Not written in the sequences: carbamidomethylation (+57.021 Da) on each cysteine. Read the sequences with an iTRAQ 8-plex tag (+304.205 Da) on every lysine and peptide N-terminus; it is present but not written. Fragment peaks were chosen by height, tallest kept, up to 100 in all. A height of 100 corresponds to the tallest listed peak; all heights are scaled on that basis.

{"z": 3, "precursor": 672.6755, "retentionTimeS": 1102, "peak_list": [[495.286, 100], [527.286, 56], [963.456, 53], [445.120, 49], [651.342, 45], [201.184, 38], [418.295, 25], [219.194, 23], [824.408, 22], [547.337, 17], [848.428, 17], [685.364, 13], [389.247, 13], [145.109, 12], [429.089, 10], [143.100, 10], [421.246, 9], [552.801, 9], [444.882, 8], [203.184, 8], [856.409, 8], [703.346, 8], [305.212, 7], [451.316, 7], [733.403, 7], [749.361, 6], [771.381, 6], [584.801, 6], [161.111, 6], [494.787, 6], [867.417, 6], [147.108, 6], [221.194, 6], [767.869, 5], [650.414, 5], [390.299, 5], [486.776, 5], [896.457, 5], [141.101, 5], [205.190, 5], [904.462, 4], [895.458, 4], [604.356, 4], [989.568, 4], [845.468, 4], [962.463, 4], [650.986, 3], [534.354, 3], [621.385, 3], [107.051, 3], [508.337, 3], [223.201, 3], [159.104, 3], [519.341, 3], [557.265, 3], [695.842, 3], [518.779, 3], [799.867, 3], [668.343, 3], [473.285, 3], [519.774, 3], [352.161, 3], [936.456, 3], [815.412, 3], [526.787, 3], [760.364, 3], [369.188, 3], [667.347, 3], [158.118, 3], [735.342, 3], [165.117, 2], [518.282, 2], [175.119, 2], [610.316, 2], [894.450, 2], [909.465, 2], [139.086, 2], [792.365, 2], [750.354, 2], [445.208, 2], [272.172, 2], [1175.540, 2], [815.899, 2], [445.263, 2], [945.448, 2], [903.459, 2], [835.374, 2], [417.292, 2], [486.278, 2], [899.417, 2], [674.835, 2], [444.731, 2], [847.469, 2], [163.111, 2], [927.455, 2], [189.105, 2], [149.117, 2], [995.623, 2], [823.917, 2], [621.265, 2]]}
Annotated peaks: 451.316 y1 | 421.246 y4^2 | 527.286 y6^2 | 584.801 y7^2 | 735.342 y10^2 | 799.867 y11^2 | 418.295 b1 | 547.337 b2 | 604.356 b3 | 733.403 b4 | 848.428 b5 | 963.456 b6 | 1175.540 b8 | 534.354 y2-CH4SO | 621.385 y3-CH4SO | 389.247 y4-CH4SO^2 | 989.568 y6-CH4SO | 495.286 y6-CH4SO^2 | 518.282 y6-H2O^2 | 518.779 y6-NH3^2 | 552.801 y7-CH4SO^2 | 703.346 y10-CH4SO^2 | 767.869 y11-CH4SO^2 | 945.448 b6-H2O | 390.299 a1 | 519.341 a2 | 651.342 precursor-CH4SO^3 | 369.188 int PDR | 305.212 cleaved tag
Top candidate: LEGEDDPDRSM[Oxidation]K
Confidence: very high
Formula: C69[13C]14H138N22[15N]2O31S
Monoisotopic mass: 2015.0091 Da
Intensity explained: 52%
Bonds covered: 8 of 11
Protein: Chromogranin-A (Chga, P10354)
Order taken from the database: P7-D8, R9-M11

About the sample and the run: Derived from Rattus rattus. The sample: material: INS-1E insulinoma cells; strain: INS-1E. The proteins had been digested by trypsin. Recorded with HCD fragmentation (instrument: LTQ Orbitrap Velos).